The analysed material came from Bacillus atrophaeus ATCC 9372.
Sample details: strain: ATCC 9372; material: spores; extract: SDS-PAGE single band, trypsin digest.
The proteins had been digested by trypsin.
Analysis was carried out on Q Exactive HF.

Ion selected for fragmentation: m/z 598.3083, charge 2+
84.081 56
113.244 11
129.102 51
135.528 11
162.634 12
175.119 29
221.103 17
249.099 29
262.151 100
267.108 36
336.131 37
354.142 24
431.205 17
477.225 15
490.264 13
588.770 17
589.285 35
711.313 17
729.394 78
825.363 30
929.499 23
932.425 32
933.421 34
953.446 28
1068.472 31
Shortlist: {"EHSLPAATQNK": "probable, 90%"}
Elemental formula: C50H82N16O18
Precursor mass error: +2.3 ppm
Matched intensity: 44%
Cleavages seen: 4 of 10
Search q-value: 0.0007
From protein: Amidohydrolase amhX (BATR1942_20150, A0ABM5M4H0)
Annotation: 490.264 -> y4 | 729.394 -> y7 | 929.499 -> y9 | 267.108 -> b2 | 354.142 -> b3 | 129.102 -> y1-H2O | 249.099 -> b2-H2O | 336.131 -> b3-H2O | 84.081 -> K-NH3 immonium